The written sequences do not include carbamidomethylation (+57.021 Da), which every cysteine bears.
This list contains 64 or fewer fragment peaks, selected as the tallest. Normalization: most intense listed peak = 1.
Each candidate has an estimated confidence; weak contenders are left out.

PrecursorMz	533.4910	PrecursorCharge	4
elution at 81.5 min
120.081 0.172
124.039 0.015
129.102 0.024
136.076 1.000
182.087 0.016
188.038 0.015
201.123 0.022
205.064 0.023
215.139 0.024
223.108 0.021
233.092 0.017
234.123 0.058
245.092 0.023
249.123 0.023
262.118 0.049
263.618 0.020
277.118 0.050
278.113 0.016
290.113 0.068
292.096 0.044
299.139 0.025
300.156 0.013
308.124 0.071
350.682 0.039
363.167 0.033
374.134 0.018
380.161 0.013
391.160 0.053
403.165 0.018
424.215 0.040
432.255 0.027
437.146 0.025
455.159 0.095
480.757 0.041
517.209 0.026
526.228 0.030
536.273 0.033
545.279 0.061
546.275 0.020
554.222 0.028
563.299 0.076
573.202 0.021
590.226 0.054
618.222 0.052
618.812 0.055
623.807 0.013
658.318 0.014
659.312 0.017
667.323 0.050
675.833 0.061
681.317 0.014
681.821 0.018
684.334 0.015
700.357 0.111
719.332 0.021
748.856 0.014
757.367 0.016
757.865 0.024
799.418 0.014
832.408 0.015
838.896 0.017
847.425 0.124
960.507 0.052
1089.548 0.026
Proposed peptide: YSGM[Oxidation]YYNFEIFHMREK
Reliability: almost certain
Molecular formula: C98H135N23O27S2; Monoisotopic mass: 2129.9339 Da; Precursor error: +0.5 ppm; Share of listed intensity explained: 86%; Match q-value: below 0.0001; Measured neutral mass: 2129.935 Da
Peak identities:
m/z 120.081: immonium F
m/z 129.102: y1-18
m/z 136.076: immonium Y
m/z 205.064: int GM[Oxidation]
m/z 223.108: a2
m/z 233.092: b2-18
m/z 234.123: y5(3+)
m/z 249.123: int FE-28
m/z 262.118: int NF
m/z 277.118: int FE
m/z 278.113: int YN
m/z 290.113: b3-18
m/z 292.096: int SGM[Oxidation]
m/z 308.124: b3
m/z 350.682: y5(2+)
m/z 391.160: b4-64
m/z 424.215: y6(2+)
m/z 432.255: y3
m/z 437.146: b4-18
m/z 455.159: b4
m/z 480.757: y7(2+)
m/z 536.273: y8-18(2+)
m/z 545.279: y8(2+)
m/z 546.275: y4-17
m/z 554.222: b5-64
m/z 563.299: y4
m/z 590.226: a5
m/z 618.222: b5
m/z 618.812: y9(2+)
m/z 667.323: y10-17(2+)
m/z 675.833: y10(2+)
m/z 700.357: y5
m/z 748.856: y11-17(2+)
m/z 757.367: y11(2+)
m/z 757.865: y11(2+) iso1
m/z 838.896: y12(2+)
m/z 847.425: y6
m/z 960.507: y7
m/z 1089.548: y8

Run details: The sample derives from Trichoplusia ni. The sample: strain: High Five cells; material: purified recombinant human UBR4/KCMF1/CALM1 complex with copurified insect proteins; extract: HisTrap affinity and size-exclusion purification. Enzyme used for proteolysis: trypsin. The spectra come from Orbitrap Exploris 480, and fragmentation was by HCD.